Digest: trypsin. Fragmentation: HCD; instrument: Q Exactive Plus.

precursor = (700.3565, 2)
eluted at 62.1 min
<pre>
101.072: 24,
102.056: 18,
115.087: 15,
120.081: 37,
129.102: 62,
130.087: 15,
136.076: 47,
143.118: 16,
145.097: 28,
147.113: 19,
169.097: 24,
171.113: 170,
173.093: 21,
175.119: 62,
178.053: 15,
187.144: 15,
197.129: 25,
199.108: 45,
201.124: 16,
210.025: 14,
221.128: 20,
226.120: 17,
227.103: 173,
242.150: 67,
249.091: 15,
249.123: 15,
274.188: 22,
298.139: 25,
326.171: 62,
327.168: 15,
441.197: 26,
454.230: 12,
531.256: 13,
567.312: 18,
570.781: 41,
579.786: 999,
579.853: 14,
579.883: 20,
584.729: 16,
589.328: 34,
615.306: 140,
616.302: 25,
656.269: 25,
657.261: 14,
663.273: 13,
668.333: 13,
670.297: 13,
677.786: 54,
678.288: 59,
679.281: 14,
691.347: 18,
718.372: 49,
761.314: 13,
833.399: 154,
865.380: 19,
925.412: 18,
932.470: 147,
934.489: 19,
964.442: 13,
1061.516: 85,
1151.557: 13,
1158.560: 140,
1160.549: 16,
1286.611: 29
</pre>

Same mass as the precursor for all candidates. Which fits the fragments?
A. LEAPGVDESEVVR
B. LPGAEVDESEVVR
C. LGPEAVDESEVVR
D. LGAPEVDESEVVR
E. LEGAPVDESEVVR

(D)
For the b and y ions, the match counts are 8 for A, 10 for B, 10 for C, 15 for D and 8 for E.

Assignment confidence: 99%
Peak annotations:
102.056	E immonium
143.118	a2
169.097	int AP
171.113	b2
175.119	y1
199.108	int PE-CO
226.120	int GAP
227.103	int PE
242.150	b3
274.188	y2
298.139	int APE
326.171	int PEV
441.197	int PEVD
531.256	y9++
567.312	b6
570.781	y10-H2O++
579.786	y10++
589.328	y5
615.306	y11++
691.347	prec-H2O++
718.372	y6
833.399	y7
932.470	y8
1061.516	y9
1158.560	y10
1286.611	y12